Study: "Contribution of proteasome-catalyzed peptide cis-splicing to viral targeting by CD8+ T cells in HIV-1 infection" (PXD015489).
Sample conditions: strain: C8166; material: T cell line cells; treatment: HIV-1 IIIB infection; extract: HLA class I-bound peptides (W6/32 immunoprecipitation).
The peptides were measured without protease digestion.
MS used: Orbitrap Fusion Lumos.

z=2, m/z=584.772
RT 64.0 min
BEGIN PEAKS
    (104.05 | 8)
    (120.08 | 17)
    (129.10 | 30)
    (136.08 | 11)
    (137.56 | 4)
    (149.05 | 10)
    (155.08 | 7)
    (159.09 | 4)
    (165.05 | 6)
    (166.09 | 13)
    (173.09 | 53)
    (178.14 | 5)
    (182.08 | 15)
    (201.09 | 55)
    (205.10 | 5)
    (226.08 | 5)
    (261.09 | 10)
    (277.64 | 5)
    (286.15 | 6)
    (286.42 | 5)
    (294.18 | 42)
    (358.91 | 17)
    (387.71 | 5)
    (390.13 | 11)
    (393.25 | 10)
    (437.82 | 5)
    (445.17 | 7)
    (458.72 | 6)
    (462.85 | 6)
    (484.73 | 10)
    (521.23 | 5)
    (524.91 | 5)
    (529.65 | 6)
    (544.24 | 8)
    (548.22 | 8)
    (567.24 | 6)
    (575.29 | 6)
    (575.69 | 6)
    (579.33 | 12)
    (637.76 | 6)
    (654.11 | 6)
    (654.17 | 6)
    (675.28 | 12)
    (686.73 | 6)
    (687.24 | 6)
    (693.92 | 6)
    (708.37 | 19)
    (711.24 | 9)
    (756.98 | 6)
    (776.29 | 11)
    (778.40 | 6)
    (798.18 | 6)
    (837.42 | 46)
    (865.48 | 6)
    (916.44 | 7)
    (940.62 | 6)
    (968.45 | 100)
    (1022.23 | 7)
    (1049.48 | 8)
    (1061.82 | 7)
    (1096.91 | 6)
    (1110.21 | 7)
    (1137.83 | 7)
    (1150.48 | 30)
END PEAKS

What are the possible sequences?
AEMEEWVKF (prob. 99%)

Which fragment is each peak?
104.05 [immonium M], 120.08 [immonium F], 159.09 [immonium W], 166.09 [y1], 173.09 [a2], 201.09 [b2], 261.09 [EM internal], 286.15 [WV internal], 294.18 [y2], 390.13 [EME internal], 393.25 [y3], 445.17 [EEW internal], 484.73 [y7^2+], 544.24 [EEWV internal], 579.33 [y4], 708.37 [y5], 776.29 [b6], 837.42 [y6], 968.45 [y7]

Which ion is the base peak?
m/z 968.45 corresponds to y7, i.e. the last 7 residues (MEEWVKF), charge 1+.

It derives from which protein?
Rho GTPase-activating protein 25 (ARHGAP25, P42331), residues 137 to 145.